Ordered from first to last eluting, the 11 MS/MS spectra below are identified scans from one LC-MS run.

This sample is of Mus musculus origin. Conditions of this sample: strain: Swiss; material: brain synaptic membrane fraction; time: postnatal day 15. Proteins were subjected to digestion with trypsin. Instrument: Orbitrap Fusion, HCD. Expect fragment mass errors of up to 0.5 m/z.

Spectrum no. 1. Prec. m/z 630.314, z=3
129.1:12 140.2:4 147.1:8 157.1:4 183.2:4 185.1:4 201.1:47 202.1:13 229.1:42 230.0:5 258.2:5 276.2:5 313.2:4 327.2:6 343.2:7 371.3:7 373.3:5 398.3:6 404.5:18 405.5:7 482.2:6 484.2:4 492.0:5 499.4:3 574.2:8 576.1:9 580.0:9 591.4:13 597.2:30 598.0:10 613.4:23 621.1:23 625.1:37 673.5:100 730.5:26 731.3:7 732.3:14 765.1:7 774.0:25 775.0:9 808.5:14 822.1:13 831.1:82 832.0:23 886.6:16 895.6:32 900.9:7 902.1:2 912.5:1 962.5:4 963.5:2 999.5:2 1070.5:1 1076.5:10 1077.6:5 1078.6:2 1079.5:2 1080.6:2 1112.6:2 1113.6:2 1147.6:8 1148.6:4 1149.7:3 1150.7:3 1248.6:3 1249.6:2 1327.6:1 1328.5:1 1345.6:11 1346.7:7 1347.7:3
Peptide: VENSNPTANTEQTVKEK (prob. 0.99)
Modified residues: none | Bonds covered: 12 of 16
What each peak is: 129.1 = y1-H2O+, 147.1 = y1+, 201.1 = a2+, 229.1 = b2+, 258.2 = y2-H2O+, 276.2 = y2+, 343.2 = b3+, 398.3 = b8-H2O++, 574.2 = y10++, 613.4 = a6+, 625.1 = y11++, 673.5 = y12++, 730.5 = y13++, 732.3 = y6+, 774.0 = y14++, 822.1 = y15-H2O++, 831.1 = y15++, 886.6 = y16-H2O++, 895.6 = y16++, 962.5 = y8+, 963.5 = y8+ M+1, 1076.5 = y9+, 1077.6 = y9+ M+1, 1147.6 = y10+, 1148.6 = y10+ M+1, 1248.6 = y11+, 1249.6 = y11+ M+1, 1345.6 = y12+, 1346.7 = y12+ M+1

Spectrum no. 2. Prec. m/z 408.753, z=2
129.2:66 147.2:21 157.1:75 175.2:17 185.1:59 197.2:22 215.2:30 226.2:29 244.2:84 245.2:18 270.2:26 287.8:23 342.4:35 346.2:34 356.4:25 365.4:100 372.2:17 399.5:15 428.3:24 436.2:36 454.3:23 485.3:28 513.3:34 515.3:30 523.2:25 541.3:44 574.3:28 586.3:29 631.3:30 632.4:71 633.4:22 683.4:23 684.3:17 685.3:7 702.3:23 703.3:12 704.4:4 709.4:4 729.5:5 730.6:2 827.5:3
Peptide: SPFLKPK (prob. 0.99)
Modified residues: none | Bonds covered: 6 of 6
What each peak is: 129.2 = y1-H2O+, 147.2 = y1+, 157.1 = a2+, 185.1 = b2+, 226.2 = y2-H2O+, 244.2 = y2+, 365.4 = y6++, 372.2 = y3+, 485.3 = y4+, 632.4 = y5+, 633.4 = y5+ M+1, 729.5 = y6+, 730.6 = y6+ M+1

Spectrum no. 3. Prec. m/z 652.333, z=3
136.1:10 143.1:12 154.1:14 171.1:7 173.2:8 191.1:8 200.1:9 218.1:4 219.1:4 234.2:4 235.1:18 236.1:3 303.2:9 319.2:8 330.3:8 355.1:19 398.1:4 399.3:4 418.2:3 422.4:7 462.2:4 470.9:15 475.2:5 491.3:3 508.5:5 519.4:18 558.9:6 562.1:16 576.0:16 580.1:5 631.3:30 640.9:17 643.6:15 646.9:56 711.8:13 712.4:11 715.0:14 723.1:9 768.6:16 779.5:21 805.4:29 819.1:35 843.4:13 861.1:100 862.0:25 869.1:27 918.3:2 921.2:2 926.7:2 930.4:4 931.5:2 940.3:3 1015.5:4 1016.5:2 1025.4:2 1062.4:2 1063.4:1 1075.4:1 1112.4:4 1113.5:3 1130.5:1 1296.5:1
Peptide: NGFTLHRNPIAQSTDGAR (prob. 0.99)
Modified residues: none | Bonds covered: 10 of 17
What each peak is: 154.1 = b2-H2O+, 303.2 = y3+, 319.2 = b3+, 418.2 = y4+, 470.9 = b8++, 475.2 = y13+++, 508.5 = y10++, 519.4 = b9++ or y5+, 576.0 = b10++, 643.6 = y12++, 711.8 = y13++, 768.6 = y14++, 805.4 = y8+, 819.1 = y15++, 918.3 = y9+, 921.2 = y17++, 940.3 = b8+, 1015.5 = y10+, 1016.5 = y10+ M+1

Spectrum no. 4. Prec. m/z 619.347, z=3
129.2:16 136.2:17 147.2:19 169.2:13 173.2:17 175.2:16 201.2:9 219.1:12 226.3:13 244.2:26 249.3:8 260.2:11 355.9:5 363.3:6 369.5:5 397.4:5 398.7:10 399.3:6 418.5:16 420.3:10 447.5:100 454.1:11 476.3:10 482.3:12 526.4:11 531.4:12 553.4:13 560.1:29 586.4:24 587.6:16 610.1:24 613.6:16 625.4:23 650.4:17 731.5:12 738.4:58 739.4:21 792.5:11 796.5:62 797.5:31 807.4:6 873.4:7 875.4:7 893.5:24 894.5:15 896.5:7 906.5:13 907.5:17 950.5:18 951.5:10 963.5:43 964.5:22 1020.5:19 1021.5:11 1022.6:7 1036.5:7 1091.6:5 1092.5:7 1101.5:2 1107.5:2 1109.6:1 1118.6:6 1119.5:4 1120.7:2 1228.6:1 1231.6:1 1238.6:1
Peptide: VTTHSVLPAGPPLGVGEPK (prob. 0.99)
Modified residues: none | Bonds covered: 11 of 18
What each peak is: 129.2 = y1-H2O+, 147.2 = y1+, 173.2 = a2+, 201.2 = b2+, 226.3 = y2-H2O+, 244.2 = y2+, 398.7 = y8++, 418.5 = b8++, 447.5 = y9++, 454.1 = b9++, 482.3 = b10++, 526.4 = b5+, 560.1 = y12++, 586.4 = y6+, 613.6 = precursor-H2O+++, 625.4 = b6+, 738.4 = b7+, 739.4 = b7+ M+1, 796.5 = y8+, 797.5 = y8+ M+1, 893.5 = y9+, 894.5 = y9+ M+1, 906.5 = b9+, 950.5 = y10+, 951.5 = y10+ M+1, 963.5 = b10+, 964.5 = b10+ M+1, 1118.6 = y12+, 1119.5 = y12+ M+1

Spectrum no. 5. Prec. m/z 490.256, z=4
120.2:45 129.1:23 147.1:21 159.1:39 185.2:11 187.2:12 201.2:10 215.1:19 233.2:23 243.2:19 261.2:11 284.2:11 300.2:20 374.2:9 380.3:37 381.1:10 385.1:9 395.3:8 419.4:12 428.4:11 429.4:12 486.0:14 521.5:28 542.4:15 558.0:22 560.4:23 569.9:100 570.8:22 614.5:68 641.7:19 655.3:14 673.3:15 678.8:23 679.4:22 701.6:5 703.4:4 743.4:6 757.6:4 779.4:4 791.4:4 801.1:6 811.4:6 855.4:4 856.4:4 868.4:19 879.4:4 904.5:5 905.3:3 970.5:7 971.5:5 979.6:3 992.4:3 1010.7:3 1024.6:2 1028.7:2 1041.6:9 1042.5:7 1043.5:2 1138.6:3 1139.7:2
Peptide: LFPDSLFPADSEHNKLK (prob. 0.99)
Modified residues: none | Bonds covered: 9 of 16
What each peak is: 120.2 = immonium F, 129.1 = y1-H2O+, 147.1 = y1+, 233.2 = a2+, 243.2 = b2-H2O+ or y2-NH3+, 261.2 = b2+, 380.3 = y10+++, 428.4 = y7++, 429.4 = y11+++, 521.5 = y9++, 560.4 = b5+, 569.9 = y10++, 655.3 = b6-H2O+, 673.3 = b6+, 743.4 = y13++, 801.1 = y14++, 855.4 = y7+, 1041.6 = y9+, 1042.5 = y9+ M+1, 1138.6 = y10+, 1139.7 = y10+ M+1

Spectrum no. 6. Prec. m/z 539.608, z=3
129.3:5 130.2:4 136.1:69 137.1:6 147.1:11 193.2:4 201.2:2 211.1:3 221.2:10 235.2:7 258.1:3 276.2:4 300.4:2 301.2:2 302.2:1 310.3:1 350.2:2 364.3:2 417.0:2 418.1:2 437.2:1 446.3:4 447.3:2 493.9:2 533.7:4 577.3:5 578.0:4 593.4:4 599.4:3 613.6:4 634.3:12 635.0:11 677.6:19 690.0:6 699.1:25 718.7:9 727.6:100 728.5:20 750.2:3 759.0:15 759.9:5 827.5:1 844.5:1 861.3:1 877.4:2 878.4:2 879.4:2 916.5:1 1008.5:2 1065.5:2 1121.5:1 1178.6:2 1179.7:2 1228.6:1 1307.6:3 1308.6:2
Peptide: YGENGRLSFFGLEK (prob. 0.99)
Modified residues: none | Bonds covered: 9 of 13
What each peak is: 136.1 = immonium Y, 147.1 = y1+, 193.2 = a2+, 221.2 = b2+, 258.1 = y2-H2O+, 276.2 = y2+, 446.3 = y4+, 533.7 = precursor-H2O+++, 593.4 = y5+, 634.3 = y11++, 690.0 = y12-H2O++, 699.1 = y12++, 718.7 = y13-H2O++ or y13-NH3++, 727.6 = y13++, 827.5 = y7+, 877.4 = b8+

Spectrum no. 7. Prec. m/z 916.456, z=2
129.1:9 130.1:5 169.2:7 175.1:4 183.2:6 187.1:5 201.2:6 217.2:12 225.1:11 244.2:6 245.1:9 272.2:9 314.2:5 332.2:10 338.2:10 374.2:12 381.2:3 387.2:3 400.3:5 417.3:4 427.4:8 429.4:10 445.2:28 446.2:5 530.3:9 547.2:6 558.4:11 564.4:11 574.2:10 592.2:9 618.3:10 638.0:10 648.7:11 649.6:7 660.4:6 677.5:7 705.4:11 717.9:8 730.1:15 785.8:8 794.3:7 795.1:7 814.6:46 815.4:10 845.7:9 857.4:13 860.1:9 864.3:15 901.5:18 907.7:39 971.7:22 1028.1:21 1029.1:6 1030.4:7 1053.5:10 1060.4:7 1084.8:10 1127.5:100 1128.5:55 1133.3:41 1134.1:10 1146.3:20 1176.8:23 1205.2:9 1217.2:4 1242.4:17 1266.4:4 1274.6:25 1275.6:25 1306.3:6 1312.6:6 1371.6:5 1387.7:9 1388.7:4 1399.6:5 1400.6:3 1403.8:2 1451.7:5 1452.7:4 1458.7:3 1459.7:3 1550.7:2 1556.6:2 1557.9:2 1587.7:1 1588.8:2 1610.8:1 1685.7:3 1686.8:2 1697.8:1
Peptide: LMEALFPEGPERWEK (prob. 0.99)
Modified residues: none | Bonds covered: 10 of 14
What each peak is: 129.1 = y1-H2O+, 217.2 = a2+, 245.1 = b2+, 374.2 = b3+, 417.3 = a4+, 445.2 = b4+, 446.2 = b4+ M+1, 530.3 = a5+, 558.4 = b5+, 564.4 = y9++, 618.3 = y4+, 638.0 = y10++, 677.5 = a6+, 705.4 = b6+, 730.1 = y12++, 860.1 = y14++, 901.5 = y7+, 907.7 = precursor-H2O++, 1030.4 = y8+, 1127.5 = y9+, 1128.5 = y9+ M+1, 1274.6 = y10+, 1387.7 = y11+, 1388.7 = y11+ M+1, 1458.7 = y12+, 1459.7 = y12+ M+1, 1685.7 = b14+, 1686.8 = b14+ M+1

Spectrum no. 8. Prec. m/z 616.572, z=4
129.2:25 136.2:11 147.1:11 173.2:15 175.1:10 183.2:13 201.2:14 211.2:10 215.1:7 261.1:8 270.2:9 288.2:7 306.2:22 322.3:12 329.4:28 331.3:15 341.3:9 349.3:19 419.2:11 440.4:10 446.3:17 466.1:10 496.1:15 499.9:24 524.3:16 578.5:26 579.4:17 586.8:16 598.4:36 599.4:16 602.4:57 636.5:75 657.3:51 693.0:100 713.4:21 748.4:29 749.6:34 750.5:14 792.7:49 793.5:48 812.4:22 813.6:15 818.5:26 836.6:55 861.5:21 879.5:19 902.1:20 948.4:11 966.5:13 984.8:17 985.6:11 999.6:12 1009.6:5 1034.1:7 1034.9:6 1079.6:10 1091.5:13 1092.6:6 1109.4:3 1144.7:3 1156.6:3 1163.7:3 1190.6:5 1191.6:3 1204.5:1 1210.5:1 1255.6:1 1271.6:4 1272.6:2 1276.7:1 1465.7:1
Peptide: KFAVSQMSSLLDSAHLVASSTQR (prob. 0.99)
Modified residues: none | Bonds covered: 13 of 22
What each peak is: 175.1 = y1+, 329.4 = b3-H2O+, 331.3 = b6++, 440.4 = b8++, 446.3 = b4+, 578.5 = y5+, 636.5 = y12++, 693.0 = y13++, 748.4 = y7+, 749.6 = y14++, 792.7 = b7+ or y15++, 836.6 = y16++, 861.5 = y8+, 879.5 = b8+, 902.1 = y17++, 966.5 = b9+, 1009.6 = y19++, 1079.6 = b10+, 1156.6 = y11+, 1271.6 = y12+, 1272.6 = y12+ M+1, 1465.7 = b14+

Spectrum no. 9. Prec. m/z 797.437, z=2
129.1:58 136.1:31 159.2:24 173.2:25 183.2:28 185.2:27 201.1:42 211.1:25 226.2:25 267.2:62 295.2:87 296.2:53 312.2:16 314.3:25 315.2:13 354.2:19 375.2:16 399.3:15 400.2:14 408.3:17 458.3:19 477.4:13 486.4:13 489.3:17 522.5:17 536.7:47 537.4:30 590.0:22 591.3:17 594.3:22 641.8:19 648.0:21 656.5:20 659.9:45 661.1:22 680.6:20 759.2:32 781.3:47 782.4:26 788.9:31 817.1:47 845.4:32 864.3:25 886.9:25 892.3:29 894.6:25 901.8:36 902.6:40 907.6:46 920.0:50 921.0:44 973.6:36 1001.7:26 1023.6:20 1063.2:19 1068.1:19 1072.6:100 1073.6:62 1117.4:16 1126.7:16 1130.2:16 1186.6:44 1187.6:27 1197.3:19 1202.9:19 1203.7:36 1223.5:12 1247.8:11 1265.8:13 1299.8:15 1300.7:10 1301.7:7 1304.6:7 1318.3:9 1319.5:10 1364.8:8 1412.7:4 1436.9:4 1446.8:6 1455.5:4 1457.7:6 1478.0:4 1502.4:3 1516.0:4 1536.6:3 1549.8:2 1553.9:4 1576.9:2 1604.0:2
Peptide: FFINPSGQITTLQK (prob. 0.99)
Modified residues: none | Bonds covered: 6 of 13
What each peak is: 129.1 = y1-H2O+, 267.2 = a2+, 295.2 = b2+, 408.3 = b3+, 489.3 = y4+, 522.5 = b4+, 536.7 = y10++, 1072.6 = y10+, 1073.6 = y10+ M+1, 1186.6 = y11+, 1187.6 = y11+ M+1, 1299.8 = y12+, 1300.7 = y12+ M+1, 1319.5 = b12+, 1446.8 = y13+

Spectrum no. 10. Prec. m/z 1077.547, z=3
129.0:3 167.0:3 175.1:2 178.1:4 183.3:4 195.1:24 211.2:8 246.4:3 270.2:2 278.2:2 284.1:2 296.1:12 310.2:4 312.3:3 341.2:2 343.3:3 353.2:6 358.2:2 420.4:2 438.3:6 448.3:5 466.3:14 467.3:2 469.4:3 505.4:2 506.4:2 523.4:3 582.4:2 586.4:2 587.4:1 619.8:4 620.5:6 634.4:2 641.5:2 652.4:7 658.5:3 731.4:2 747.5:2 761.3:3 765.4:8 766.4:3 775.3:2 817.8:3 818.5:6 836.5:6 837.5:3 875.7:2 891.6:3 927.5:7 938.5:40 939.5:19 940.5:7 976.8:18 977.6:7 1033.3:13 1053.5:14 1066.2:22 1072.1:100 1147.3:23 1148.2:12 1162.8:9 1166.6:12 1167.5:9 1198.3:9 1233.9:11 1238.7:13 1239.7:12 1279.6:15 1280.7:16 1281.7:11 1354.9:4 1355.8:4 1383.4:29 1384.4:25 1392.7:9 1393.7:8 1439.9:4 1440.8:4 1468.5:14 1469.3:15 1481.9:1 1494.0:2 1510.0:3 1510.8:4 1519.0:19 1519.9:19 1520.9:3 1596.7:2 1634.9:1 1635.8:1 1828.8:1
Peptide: GHTGIGELAAALNEFDNKIILDPMTFSEAR (prob. 0.99)
Modified residues: none | Bonds covered: 16 of 29
What each peak is: 167.0 = a2+, 175.1 = y1+, 195.1 = b2+, 278.2 = b3-H2O+, 296.1 = b3+, 353.2 = b4+, 358.2 = y3-NH3+, 438.3 = a5+, 448.3 = b5-H2O+, 466.3 = b5+, 467.3 = b5+ M+1, 505.4 = b6-H2O+, 523.4 = b6+, 634.4 = b7-H2O+, 652.4 = b7+, 765.4 = b8+, 766.4 = b8+ M+1, 818.5 = b9-H2O+, 836.5 = b9+, 837.5 = b9+ M+1, 938.5 = y8+, 939.5 = y8+ M+1, 976.8 = b19++, 1033.3 = b20++, 1053.5 = y9+, 1147.3 = b22++, 1162.8 = y20++, 1166.6 = y10+, 1167.5 = y10+ M+1, 1198.3 = y21++, 1233.9 = y22++, 1279.6 = y11+, 1354.9 = y24++, 1383.4 = y25++, 1392.7 = y12+, 1393.7 = y12+ M+1, 1439.9 = y26++, 1468.5 = y27++, 1510.0 = y28-H2O++, 1519.0 = y28++, 1596.7 = b16+, 1634.9 = y14+, 1635.8 = y14+ M+1

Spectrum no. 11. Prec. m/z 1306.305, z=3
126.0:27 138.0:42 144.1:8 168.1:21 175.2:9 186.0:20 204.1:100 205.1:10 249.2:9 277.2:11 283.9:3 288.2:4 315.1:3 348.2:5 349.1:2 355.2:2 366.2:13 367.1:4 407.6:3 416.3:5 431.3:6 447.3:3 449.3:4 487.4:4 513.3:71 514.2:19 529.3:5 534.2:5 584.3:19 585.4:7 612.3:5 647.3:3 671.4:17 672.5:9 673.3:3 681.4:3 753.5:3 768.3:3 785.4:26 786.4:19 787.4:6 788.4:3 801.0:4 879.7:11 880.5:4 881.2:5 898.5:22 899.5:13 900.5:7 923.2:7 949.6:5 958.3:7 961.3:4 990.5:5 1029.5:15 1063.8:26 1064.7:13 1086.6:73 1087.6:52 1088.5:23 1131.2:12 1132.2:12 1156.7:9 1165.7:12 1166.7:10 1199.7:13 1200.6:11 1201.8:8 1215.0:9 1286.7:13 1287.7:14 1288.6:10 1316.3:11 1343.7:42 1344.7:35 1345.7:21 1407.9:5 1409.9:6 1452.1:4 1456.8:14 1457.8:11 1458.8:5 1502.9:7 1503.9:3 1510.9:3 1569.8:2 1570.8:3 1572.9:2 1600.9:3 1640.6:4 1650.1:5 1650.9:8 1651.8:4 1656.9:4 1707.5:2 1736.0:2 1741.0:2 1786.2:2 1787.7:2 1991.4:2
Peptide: YLATYSNTDSHISFWQMNTSLLGSIGMLNSAPQLR (prob. 0.98)
Modified residues: none | Bonds covered: 21 of 34
What each peak is: 175.2 = y1+, 249.2 = a2+, 277.2 = b2+, 288.2 = y2+, 348.2 = b3+, 416.3 = y3+, 431.3 = b4-H2O+, 449.3 = b4+, 513.3 = y4+, 514.2 = y4+ M+1, 584.3 = y5+ or a5+, 612.3 = b5+, 671.4 = y6+, 672.5 = y6+ M+1, 768.3 = y7-NH3+, 785.4 = y7+, 801.0 = b14++, 879.7 = y17++, 898.5 = y8+, 899.5 = y8+ M+1, 1029.5 = y9+, 1086.6 = y10+, 1087.6 = y10+ M+1, 1131.2 = b19++, 1165.7 = b20-H2O++, 1199.7 = y11+, 1200.6 = y11+ M+1, 1286.7 = y12+, 1287.7 = b22++, 1316.3 = b23++, 1343.7 = y13+, 1344.7 = y13+ M+1, 1456.8 = y14+, 1457.8 = y14+ M+1, 1569.8 = y15+, 1656.9 = y16+